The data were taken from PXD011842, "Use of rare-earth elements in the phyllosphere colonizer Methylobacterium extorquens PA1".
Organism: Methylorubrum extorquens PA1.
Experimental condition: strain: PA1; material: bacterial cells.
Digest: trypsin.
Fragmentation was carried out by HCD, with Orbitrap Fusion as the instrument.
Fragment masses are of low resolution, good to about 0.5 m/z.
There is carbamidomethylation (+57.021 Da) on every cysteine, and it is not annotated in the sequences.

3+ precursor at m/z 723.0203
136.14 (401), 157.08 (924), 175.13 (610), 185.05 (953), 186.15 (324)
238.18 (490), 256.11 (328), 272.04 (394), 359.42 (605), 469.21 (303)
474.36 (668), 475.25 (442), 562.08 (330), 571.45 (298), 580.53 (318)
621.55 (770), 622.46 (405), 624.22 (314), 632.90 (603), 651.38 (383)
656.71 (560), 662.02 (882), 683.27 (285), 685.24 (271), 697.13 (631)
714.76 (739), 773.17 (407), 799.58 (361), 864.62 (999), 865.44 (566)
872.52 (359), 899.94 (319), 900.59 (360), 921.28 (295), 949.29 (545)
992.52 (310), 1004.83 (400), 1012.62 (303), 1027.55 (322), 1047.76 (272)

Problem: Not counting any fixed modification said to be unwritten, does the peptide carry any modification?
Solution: No, none.

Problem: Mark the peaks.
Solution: y1 +R = 175.13 | y4 +PSD = 474.36 | y5 +F = 621.55 | y8 +LYD = 1012.62 | y12^2 = 714.76 | y14^2 +WN = 864.62 | y15^2 +A = 899.94 | y16^3 +P = 632.90 | y17^3 +S = 662.02 | y18^3 +A = 685.24 | b2 +LA = 185.05 | b3 +S = 272.04 | a2 or y1-H2O = 157.08 | y18^2 or b10 = 1027.55 | immonium Y = 136.14 | y5 iso1 = 622.46

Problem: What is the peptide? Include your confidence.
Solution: LASPAWNETGKLYDFPSDR 99%

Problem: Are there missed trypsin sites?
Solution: Missed sites: 1, after K11.